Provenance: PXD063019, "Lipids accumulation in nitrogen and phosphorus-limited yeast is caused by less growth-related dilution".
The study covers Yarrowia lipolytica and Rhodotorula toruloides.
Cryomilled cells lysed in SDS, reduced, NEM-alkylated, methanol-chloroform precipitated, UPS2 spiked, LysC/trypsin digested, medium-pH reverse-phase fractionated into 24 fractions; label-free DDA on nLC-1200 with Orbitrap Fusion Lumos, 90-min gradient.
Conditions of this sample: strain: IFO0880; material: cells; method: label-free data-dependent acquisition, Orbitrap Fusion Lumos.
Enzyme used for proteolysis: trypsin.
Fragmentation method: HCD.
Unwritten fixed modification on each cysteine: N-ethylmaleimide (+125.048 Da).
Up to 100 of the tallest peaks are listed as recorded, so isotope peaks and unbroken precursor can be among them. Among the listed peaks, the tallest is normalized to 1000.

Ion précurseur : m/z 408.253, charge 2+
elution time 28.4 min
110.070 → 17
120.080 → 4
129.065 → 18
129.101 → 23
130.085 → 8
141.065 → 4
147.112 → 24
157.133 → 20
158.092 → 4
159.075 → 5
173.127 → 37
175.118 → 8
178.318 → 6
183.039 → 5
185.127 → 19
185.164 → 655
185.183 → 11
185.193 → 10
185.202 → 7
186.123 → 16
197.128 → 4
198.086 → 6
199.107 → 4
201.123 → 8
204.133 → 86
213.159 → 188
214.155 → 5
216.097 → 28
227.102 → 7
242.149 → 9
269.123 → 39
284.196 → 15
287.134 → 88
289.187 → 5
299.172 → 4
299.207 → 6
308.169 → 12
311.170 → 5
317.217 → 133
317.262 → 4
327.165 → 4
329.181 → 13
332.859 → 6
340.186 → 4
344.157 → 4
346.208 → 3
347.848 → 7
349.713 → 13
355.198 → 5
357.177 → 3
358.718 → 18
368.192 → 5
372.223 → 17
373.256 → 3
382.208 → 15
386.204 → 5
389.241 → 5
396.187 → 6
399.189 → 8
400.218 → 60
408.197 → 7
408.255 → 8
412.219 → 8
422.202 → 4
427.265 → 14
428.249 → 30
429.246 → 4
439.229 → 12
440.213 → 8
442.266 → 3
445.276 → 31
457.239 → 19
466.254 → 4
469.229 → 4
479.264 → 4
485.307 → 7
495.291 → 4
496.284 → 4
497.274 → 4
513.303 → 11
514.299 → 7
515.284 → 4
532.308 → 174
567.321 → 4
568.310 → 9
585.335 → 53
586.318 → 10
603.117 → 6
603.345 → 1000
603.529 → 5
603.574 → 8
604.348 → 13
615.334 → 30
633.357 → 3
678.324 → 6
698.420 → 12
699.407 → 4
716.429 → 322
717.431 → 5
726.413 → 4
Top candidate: VLASQLGK
Assignment confidence: 0.99
PTMs: none | Elemental formula: C36H66N10O11 | Monoisotopic mass: 814.4913 Da | Cleavages seen: 7 of 7 | Observed mass: 814.491 Da | Order not shown by the fragments: none
What each peak is:
ion	m/z
y1-H2O+	129.101
y1-NH3+	130.085
internal AS-H2O	141.065
y1+	147.112
internal LA-CO	157.133
internal AS	159.075
internal LA	185.127
a2+	185.164
y2-H2O+	186.123
internal SQ-H2O	198.086
y2+	204.133
b2+	213.159
internal QL-CO	214.155
internal SQ	216.097
internal QL	242.149
internal ASQ-H2O	269.123
b3+	284.196
internal ASQ	287.134
internal QLG	299.172
y3-H2O+	299.207
internal SQL-H2O	311.170
y3+	317.217
internal SQL	329.181
y7-H2O++	349.713
y7++	358.718
internal SQLG	386.204
internal LASQ	400.218
y4-H2O+	427.265
y4-NH3+	428.249
y4+	445.276
y5-H2O+	514.299
y5-NH3+	515.284
y5+	532.308
y6-H2O+	585.335
y6-NH3+	586.318
y6+	603.345
y6+ M+1	604.348
y7-H2O+	698.420
y7-NH3+	699.407
y7+	716.429
y7+ M+1	717.431